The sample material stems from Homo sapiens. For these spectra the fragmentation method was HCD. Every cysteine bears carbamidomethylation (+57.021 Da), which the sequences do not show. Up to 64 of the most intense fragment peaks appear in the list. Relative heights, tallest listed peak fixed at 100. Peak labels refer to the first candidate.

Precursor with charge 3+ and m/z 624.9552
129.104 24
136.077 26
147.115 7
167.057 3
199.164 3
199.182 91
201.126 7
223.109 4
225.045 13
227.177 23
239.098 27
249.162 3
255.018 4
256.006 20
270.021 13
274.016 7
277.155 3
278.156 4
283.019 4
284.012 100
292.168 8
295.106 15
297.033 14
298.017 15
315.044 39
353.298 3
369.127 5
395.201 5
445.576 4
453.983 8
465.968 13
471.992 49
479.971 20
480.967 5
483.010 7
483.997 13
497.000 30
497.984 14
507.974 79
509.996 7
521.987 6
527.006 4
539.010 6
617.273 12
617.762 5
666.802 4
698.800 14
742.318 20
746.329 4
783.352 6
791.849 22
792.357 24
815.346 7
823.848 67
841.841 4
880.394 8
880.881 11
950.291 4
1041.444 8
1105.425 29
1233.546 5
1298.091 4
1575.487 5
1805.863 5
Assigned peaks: y1-H2O 129.104; immonium Y 136.077; y1 147.115; a2 199.182; b2 227.177; y2 278.156; y10(2+) 617.273; y11-CH4SO(2+) 666.802; y11(2+) 698.800; y12(2+) 742.318; y6 746.329; y13-CH4SO(2+) 791.849; y13-CH4SO(2+)+i 792.357; y13(2+) 823.848; y14(2+) 880.394; y9 1105.425
Assignment: IIYSYKDEDM(+15.99)YGTMK, moderate; else IIYSYKDEDMYGTM(+15.99)K, very low
Too few site-determining ions to place the modification firmly.
Protein: Lysophosphatidic acid receptor 3 (LPAR3, Q9UBY5); Protein positions: 291-305